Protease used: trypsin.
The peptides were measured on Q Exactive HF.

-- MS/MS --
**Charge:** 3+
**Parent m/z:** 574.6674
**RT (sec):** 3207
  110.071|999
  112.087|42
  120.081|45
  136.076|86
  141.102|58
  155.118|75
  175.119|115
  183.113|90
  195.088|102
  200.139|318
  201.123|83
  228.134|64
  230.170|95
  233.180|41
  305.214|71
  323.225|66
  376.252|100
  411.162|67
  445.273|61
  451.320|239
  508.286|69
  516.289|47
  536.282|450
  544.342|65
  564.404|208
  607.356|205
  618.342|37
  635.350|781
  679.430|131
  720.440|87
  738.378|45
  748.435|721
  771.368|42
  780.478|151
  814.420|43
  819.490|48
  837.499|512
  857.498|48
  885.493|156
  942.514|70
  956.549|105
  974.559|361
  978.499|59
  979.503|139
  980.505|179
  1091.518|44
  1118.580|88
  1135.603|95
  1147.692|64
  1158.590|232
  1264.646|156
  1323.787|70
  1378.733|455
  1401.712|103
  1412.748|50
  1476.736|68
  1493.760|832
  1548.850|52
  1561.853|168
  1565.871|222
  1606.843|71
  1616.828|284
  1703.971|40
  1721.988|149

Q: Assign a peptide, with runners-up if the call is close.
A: [TMTpro]-AC[Carbamidomethyl]VIHGTDLK[TMTpro]
Certainty: confident, 99%

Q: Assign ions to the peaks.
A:
- 110.071: imm. H
- 195.088: int. HG
- 305.214: tag ion
- 376.252: b1
- 411.162: int. HGTD
- 451.320: y1
- 508.286: a2
- 536.282: b2
- 564.404: y2
- 607.356: a3
- 635.350: b3
- 679.430: y3
- 720.440: a4
- 748.435: b4
- 780.478: y4
- 819.490: y5-H2O
- 837.499: y5
- 857.498: a5
- 885.493: b5
- 942.514: b6
- 956.549: y6-H2O
- 974.559: y6
- 1158.590: b8
- 1721.988: parent

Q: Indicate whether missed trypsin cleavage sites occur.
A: No site was missed.

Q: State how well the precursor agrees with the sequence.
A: Expected m/z 574.6670; deviation +0.7 ppm.